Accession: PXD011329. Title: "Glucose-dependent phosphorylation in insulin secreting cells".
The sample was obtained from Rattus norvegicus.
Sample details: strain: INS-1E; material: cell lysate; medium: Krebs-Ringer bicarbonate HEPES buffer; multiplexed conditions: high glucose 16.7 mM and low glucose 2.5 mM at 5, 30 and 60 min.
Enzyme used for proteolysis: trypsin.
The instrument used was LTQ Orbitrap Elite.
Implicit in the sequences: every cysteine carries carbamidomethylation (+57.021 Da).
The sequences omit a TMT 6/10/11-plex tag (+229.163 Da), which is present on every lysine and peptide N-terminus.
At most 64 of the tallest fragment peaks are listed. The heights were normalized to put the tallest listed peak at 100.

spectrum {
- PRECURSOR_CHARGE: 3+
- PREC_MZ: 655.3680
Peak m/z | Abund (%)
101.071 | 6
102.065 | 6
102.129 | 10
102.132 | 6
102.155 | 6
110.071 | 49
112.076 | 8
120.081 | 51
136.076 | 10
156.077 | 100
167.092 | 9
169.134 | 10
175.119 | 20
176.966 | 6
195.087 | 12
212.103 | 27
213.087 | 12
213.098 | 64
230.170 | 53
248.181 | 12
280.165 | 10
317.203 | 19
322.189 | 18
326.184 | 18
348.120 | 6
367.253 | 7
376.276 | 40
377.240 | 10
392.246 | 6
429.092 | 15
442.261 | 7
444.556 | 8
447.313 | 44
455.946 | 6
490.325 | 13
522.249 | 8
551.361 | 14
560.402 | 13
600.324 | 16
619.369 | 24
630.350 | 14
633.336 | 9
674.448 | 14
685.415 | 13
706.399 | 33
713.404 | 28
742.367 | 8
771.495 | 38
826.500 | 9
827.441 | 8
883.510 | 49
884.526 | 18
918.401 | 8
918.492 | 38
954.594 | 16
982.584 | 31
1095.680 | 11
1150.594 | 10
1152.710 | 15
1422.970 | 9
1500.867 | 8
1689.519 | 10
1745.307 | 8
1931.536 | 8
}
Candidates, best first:
#1 FLESPDFQPNIAK - 0.99
Molecular formula: C86[13C]8H144N18[15N]2O25; Bonds covered: 10 of 12; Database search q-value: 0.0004
Fragment ions:
imm. Q: 101.071
imm. F: 120.081
intact tag: 230.170
y1: 376.276
b1: 377.240
y2: 447.313
b2: 490.325
y3: 560.402
b3: 619.369
y4: 674.448
b4: 706.399
y5: 771.495
b6: 918.492